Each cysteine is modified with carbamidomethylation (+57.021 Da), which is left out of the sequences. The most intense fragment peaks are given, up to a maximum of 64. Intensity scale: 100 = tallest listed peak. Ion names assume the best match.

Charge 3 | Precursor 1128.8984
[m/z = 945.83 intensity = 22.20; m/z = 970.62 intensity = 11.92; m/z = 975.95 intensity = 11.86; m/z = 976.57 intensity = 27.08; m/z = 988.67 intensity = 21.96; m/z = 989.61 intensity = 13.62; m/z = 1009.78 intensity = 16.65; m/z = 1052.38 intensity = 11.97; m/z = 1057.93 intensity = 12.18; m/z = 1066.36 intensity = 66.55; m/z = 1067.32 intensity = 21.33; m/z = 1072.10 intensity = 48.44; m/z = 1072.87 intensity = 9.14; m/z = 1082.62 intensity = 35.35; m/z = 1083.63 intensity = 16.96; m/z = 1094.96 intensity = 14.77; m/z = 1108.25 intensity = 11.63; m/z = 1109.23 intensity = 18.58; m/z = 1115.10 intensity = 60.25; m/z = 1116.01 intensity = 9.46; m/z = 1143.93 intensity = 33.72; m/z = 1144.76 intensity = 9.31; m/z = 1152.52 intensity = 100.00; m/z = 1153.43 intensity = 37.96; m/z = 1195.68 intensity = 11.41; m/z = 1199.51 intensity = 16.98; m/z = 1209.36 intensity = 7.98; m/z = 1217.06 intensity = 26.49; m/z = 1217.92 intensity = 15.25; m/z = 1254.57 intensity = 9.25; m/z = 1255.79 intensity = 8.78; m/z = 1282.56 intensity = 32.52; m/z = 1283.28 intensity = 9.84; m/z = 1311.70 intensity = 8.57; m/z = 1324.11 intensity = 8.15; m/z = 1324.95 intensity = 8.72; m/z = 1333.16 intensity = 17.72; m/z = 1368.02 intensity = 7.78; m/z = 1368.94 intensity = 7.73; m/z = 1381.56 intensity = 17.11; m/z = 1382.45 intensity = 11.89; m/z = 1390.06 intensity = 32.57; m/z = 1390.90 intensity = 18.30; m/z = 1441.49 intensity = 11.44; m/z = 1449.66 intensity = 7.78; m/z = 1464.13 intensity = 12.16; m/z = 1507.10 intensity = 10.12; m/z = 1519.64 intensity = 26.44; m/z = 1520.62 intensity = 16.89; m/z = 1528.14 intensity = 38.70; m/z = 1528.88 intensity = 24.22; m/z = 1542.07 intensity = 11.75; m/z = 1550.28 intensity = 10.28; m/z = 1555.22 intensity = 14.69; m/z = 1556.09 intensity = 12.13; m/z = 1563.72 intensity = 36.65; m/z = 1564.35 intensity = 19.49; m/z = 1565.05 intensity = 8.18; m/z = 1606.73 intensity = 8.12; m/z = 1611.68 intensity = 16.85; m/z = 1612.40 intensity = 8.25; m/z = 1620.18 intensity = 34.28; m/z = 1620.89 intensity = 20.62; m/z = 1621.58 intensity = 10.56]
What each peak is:
1082.62 y9
1254.57 y11 +GD
1368.02 y12 +I
1199.51 y21++
988.67 b8
1620.89 b14
945.83 b16++ +IR
1009.78 b17++ +Q
1066.36 b18++ +I
1094.96 b19++ +G
1152.52 b20++ +D
1282.56 b22++ +EM
1390.06 b24++ +TN
1528.14 b26++ +FE
1563.72 b27++ +A
1620.18 b28++ +L
989.61 b8 iso1
1083.63 y9 iso1
1368.94 y12 iso1
Assignment: (carb)-ETSCVRVLPYASITIRQIGDEMTNFEALK 65%
Observed mass: 3383.673 Da

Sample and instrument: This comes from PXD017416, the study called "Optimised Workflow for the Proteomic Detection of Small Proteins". Sample species: Bacillus subtilis subsp. subtilis str. 168. Conditions of this sample: strain: 168 trp+; material: cells; extract: Lys-C digest; method: LTQ Orbitrap Elite, CID. The spectra were recorded with CID fragmentation. The fragment scans are low resolution (about ±0.5 m/z).